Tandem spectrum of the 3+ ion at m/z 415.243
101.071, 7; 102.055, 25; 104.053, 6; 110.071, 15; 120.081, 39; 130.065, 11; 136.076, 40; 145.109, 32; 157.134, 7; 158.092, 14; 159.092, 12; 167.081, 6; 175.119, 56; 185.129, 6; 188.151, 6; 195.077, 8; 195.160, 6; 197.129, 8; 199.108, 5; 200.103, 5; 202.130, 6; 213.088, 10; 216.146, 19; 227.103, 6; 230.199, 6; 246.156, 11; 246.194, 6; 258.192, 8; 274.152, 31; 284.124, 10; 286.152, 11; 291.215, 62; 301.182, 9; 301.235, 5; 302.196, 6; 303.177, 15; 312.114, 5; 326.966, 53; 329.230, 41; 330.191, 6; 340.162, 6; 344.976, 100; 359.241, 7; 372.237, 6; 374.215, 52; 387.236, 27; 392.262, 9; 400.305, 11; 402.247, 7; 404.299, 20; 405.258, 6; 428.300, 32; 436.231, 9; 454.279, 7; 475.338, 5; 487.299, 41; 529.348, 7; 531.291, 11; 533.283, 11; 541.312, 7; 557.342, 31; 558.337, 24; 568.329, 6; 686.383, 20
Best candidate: (itraq4)-ALVEEALAQR (prob. 0.99)
PTMs: an iTRAQ 4-plex tag on the N-terminus
Formula: C51[13C]3H94N15[15N]O17
Monoisotopic mass: 1242.7054 Da
Intensity explained: 42%
Bonds covered: 9 of 9
From protein: MYG1 exonuclease (Myg1, Q9JK81)
Organism: Mus musculus
Measured neutral mass: 1242.707 Da
Marked peaks: 101.071 [Imm-Q], 102.055 [Imm-E], 145.109 [intact tag], 158.092 [y1-NH3], 175.119 [y1], 188.151 [a1], 216.146 [b1], 286.152 [y2-NH3], 301.235 [a2], 303.177 [y2], 329.230 [b2], 374.215 [y3], 400.305 [a3], 428.300 [b3], 487.299 [y4], 529.348 [a4], 541.312 [y5-NH3], 557.342 [b4], 558.337 [y5], 686.383 [b5]

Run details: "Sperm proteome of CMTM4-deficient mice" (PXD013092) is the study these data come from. Species sampled: Mus musculus. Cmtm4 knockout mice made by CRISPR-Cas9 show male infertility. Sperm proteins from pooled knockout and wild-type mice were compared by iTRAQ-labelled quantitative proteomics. Recorded for this sample: material: sperm; itraq mix: Cmtm4 knockout and wild type. Digested with trypsin. MS/MS acquired on Q Exactive.